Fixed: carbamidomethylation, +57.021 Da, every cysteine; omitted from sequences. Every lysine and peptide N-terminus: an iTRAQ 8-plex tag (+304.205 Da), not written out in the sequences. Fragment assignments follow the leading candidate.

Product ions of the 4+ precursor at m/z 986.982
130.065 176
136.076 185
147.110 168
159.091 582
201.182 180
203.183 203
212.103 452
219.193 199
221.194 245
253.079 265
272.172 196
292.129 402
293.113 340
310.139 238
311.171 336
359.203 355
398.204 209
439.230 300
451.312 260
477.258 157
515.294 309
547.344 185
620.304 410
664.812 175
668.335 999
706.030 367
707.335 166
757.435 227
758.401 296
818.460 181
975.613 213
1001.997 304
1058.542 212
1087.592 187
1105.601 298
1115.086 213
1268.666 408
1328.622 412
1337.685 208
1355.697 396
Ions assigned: 159.091 immonium W; 272.172 y2; 359.203 y3; 515.294 y5; 547.344 b4 2+; 664.812 y12 2+; 668.335 b12 3+; 706.030 b13 3+; 758.401 y7; 1001.997 b12 2+; 1058.542 b13 2+; 1115.086 b14 2+; 1328.622 y12
Interpretation: KQEVPHDGPMCDLLWSDPEDTQGWGVSPR
Assignment confidence: high, 90%
Alternatives: nothing close
PTMs: only the fixed ones
Monoisotopic mass: 3943.9083 Da
Explained intensity: 40%
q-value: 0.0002
Species: Penaeus vannamei

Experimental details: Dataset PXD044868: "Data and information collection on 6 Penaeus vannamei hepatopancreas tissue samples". The specimen is from Penaeus vannamei. The sample: material: hepatopancreas; treatment: white spot syndrome virus infection; time: 12 h post infection. Digested with trypsin. Run on Q Exactive HF.